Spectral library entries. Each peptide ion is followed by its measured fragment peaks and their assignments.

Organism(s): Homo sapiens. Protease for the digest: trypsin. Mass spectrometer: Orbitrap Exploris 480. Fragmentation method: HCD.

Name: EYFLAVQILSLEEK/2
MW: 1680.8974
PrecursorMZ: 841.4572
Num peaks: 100
120.081 999 immonium F
127.050 77
129.102 170 y1-18
130.086 60 y1-17
136.076 260 immonium Y
141.066 40
141.103 36
143.118 43 AV-28 internal
147.113 120 y1
155.045 56
169.097 57
169.133 46
171.113 45 AV internal
172.072 126
173.129 35 LS-28 internal
175.120 95
183.150 40
185.129 47 LA internal
187.144 64
197.128 56
199.108 61
201.124 63 LS internal
214.156 45 QI-28 internal
215.139 44 LE-28 internal
227.103 166
228.134 115 VQ internal
228.453 119
228.486 123
233.165 129 FL-28 internal
240.135 61
242.149 81 QI internal
243.135 41 LE internal
247.108 113
258.144 92 y2-18
261.160 141 FL internal
265.118 674 a2
270.109 95
275.102 142 b2-18
276.156 115 y2
283.144 45 YF-28 internal
293.113 681 b2
299.171 117 AVQ internal
311.138 74 YF internal
319.135 44
326.171 76
330.165 39 SLE internal
332.197 107 FLA internal
341.219 77 VQI internal
355.233 35 QIL internal
364.146 53
375.167 36
385.150 64
387.188 115 y3-18
394.174 70
405.198 112 y3
412.257 111 LAVQ internal
413.205 35
422.170 262 b3-18
425.239 38
440.180 313 b3
459.211 39 SLEE internal
466.195 49
483.221 47
507.264 155
511.217 48
518.283 142 y4
525.349 66
535.255 124 b4-18
553.264 74 b4
578.305 140
579.296 74
587.305 48 y5-18
594.363 55
596.311 50 a5
605.313 394 y5
606.299 145
624.303 92 b5
707.448 38
718.398 341 y6
725.366 116
732.395 49
784.445 38
813.444 37
823.436 41
831.482 257 y7
838.457 64
941.535 74 y8-18
942.518 189 y8-17
943.509 44
959.540 349 y8
973.519 43
1058.608 470 y9
1062.583 41
1075.589 36
1102.567 70
1104.581 43
1129.646 587 y10
1242.729 241 y11
1341.754 67
1389.798 108 y12
Probability: 99%

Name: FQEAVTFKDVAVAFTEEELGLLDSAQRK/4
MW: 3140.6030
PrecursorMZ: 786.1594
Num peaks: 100
120.081 999 immonium F
129.102 161 y1-18
130.066 52
130.087 31 y1-17
133.086 45
136.076 67
143.118 67 AV-28 internal
147.113 66 y1
165.103 272
171.113 79 AV internal
175.120 64
191.118 44
201.087 50 EA internal
215.103 37 DV internal
216.098 42
227.175 33 LL internal
228.470 343
231.098 58 TE internal
242.082 52
254.150 31
258.108 41 QE internal
259.111 97 b2-17
276.134 304 b2
276.169 46 FK internal
295.175 40 y5^2+
300.157 34 EAV internal
360.145 60
383.192 37
405.178 89 b3
409.232 37 y7^2+
411.187 32
476.216 56 b4
489.187 54 TEEE internal
494.281 47 y9^2+
502.305 45 y4
513.301 37
530.258 35
550.823 31 y10^2+
569.297 42
575.281 39 b5
576.274 39
589.342 212 y5
591.311 35
611.306 33
615.349 44 y11^2+
662.349 74
679.870 60 y12^2+
682.427 32
704.368 201 y6
705.380 71
735.898 33
744.390 94 y13^2+
754.355 32
761.424 47
791.404 37
793.454 31
794.916 142 y14^2+
795.910 46
804.469 54
806.398 31
817.454 202 y7
823.106 30
832.460 54
856.440 31 y23^3+
859.446 61 y15-18^2+
860.474 35
868.447 122 y15^2+
894.959 42 y16-18^2+
903.527 47
903.973 182 y16^2+
913.490 45
930.546 91 y8
931.529 55
944.497 39 y17-18^2+
953.510 93 y17^2+
954.488 45
956.505 123
961.498 42
974.580 63
987.559 361 y9
989.019 62 y18^2+
989.526 114 y18^2+ 13C
993.521 33
994.202 35
1038.542 36 y19^2+
1045.604 34
1060.564 37
1061.554 32
1066.520 51 b9
1096.565 67
1100.648 160 y10
1102.622 33
1131.584 35
1160.109 35 y21^2+
1229.705 95 y11
1230.686 49
1236.626 70 b11
1358.731 78 y12
1487.767 36 y13
1588.806 72 y14
Probability: 99%

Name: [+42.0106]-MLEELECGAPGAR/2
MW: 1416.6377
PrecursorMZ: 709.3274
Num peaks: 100
120.081 264
129.066 42
129.102 176
130.065 74
130.086 31
132.080 23
133.086 30
136.076 155
143.118 67
147.113 58
155.082 28
157.133 42
158.093 37 y1-17
159.077 36
159.092 999
169.134 23
170.060 43
171.113 46
173.129 28
175.119 185 y1
183.113 65
183.149 33
185.129 44
185.165 79
187.087 69
187.144 37
197.128 28
199.181 27
200.139 31
201.122 109
211.144 24
212.104 35
213.160 40
215.104 25
215.139 54
226.118 31
228.134 52
228.470 293
229.117 153
233.165 34
241.134 57
243.133 153
258.160 171
259.093 74
278.128 32
286.157 75
287.141 137 b2
288.203 57
298.142 26
300.157 40
302.112 101
370.178 24
372.176 146
377.194 37
383.202 74 y4-17
392.181 24
397.188 48
398.174 26 b3-18
399.229 29
400.229 189 y4
401.178 36
415.197 269
416.189 161 b3
471.272 25 y5
486.270 42
489.274 61
505.254 66
514.263 30
528.291 97 y6
530.221 38
545.224 91 b4
560.313 54
618.337 85
631.295 182 y7
643.317 41
646.369 168
658.317 31 b5
671.352 28
675.359 557
688.373 88
742.332 25 y8-18
757.417 24
760.337 213 y8
774.429 401
787.439 56
844.442 32
845.449 66
873.422 151 y9
885.467 70
886.456 41
903.470 845
940.432 31
1002.530 447
1014.549 24
1071.586 32
1131.517 68 y11
1143.589 24
1144.597 36
1188.623 68
1303.643 53
Probability: 99%